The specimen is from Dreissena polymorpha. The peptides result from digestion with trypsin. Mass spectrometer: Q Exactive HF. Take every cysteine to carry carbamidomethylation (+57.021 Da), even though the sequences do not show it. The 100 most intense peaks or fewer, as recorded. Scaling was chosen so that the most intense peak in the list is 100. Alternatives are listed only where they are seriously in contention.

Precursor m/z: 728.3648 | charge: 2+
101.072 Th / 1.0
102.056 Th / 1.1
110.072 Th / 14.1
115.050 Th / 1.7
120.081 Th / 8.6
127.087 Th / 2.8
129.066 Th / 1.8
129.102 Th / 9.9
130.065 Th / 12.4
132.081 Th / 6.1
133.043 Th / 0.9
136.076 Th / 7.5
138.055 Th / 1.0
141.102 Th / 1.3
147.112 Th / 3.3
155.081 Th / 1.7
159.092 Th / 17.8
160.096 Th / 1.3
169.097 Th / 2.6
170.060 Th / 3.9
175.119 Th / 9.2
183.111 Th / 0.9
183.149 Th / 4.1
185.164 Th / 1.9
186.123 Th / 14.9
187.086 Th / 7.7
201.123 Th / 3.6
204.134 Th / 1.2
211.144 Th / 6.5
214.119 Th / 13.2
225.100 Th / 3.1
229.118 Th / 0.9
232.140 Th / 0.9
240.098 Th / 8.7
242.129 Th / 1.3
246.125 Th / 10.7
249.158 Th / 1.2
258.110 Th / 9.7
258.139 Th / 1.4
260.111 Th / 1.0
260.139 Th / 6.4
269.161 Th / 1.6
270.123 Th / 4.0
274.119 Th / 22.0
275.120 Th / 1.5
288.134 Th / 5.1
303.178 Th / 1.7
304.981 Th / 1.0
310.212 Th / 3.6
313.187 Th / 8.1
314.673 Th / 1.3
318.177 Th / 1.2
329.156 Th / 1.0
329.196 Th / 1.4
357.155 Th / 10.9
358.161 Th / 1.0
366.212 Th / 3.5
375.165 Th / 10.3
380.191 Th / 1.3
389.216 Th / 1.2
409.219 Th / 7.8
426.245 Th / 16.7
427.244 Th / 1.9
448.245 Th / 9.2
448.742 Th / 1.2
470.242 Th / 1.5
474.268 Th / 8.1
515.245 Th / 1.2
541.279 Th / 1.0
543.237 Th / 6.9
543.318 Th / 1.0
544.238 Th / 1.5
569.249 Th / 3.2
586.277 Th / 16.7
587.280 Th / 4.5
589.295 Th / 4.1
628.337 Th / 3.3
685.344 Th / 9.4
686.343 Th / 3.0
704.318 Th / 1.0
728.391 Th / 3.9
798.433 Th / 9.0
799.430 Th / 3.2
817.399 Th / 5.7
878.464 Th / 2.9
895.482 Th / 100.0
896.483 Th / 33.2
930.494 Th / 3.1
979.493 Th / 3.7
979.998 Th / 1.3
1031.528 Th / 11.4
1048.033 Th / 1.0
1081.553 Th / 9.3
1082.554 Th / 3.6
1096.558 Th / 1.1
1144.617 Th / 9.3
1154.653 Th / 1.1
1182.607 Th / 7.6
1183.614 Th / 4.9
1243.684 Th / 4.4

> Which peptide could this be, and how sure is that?
SWTWPLVCPPGR
Posterior probability: 0.99

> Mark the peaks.
175.119 [y1] | 232.140 [y2] | 329.196 [y3] | 426.245 [y4] | 586.277 [y5] | 685.344 [y6] | 798.433 [y7] | 895.482 [y8] | 448.245 [y8^2+] | 1081.553 [y9] | 541.279 [y9^2+] | 1182.607 [y10] | 274.119 [b2] | 375.165 [b3] | 409.219 [y4-NH3] | 569.249 [y5-NH3] | 878.464 [y8-NH3] | 357.155 [b3-H2O] | 543.237 [b4-H2O] | 246.125 [a2] | 127.087 [PG-CO internal] | 155.081 [PG internal] | 183.149 [PL-CO internal] | 211.144 [PL internal] | 260.139 [WT-CO internal] | 270.123 [WT-H2O internal] | 288.134 [WT internal] | 310.212 [PLV internal] | 470.242 [PLVC internal] | 133.043 [imm. C(cam)] | 159.092 [imm. W] | 160.096 [imm. W M+1] | 275.120 [b2 M+1] | 358.161 [b3-H2O M+1] | 427.244 [y4 M+1] | 544.238 [b4-H2O M+1] | 587.280 [y5 M+1] | 686.343 [y6 M+1] | 799.430 [y7 M+1] | 896.483 [y8 M+1] | 1082.554 [y9 M+1] | 1183.614 [y10 M+1]